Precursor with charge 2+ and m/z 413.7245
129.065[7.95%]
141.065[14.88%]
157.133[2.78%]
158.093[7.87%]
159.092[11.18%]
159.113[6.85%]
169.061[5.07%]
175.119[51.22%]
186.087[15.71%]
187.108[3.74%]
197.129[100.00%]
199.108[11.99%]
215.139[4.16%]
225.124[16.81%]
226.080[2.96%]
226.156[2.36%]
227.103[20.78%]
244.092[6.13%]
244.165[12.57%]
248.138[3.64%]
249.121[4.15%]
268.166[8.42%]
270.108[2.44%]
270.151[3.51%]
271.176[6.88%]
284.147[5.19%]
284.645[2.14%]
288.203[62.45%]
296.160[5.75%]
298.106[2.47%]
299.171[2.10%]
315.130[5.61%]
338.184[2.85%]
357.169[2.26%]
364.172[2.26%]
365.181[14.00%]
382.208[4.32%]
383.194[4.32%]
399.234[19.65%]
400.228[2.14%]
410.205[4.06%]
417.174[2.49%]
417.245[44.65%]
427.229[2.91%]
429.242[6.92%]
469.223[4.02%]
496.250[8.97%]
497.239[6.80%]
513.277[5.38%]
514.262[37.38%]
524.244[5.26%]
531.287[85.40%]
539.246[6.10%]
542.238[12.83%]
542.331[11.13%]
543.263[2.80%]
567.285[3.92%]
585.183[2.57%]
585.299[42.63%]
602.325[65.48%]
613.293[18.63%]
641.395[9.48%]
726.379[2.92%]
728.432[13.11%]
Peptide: (-18.01)-ELANELR - likely
Observed mass: 825.434 Da
Peak annotations: 197.129 [a2] | 531.287 [y4] | 602.325 [y5] | 288.203 [y2] | 175.119 [y1] | 417.245 [y3] | 585.299 [y5-NH3] | 514.262 [y4-NH3] | 399.234 [y3-H2O] | 225.124 [b2] | 186.087 [internal AN] | 268.166 [a3] | 158.093 [y1-NH3] | 271.176 [y2-NH3] | 244.092 [internal NE] | 539.246 [b5] | 296.160 [b3] | 315.130 [internal ANE] | 513.277 [y4-H2O] | 382.208 [a4] | 410.205 [b4] | 226.080 [internal NE-H2O] | 299.171 [internal LAN]

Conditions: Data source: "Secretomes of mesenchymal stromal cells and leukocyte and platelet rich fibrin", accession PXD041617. The sample was prepared from Homo sapiens. Conditioned media (48 h supplement-free culture or L-PRF), 3 kDa ultrafiltration, BCA assay, 10 µg protein trypsin digested; 0.5 µg peptides on Ultimate 3000 nano-LC with Orbitrap Exploris 480, label-free quantitation. Conditions of this sample: material: L-PRF conditioned medium; extract: conditioned medium, 3 kDa ultrafiltration. Digestion: trypsin. Peptides were fragmented with HCD.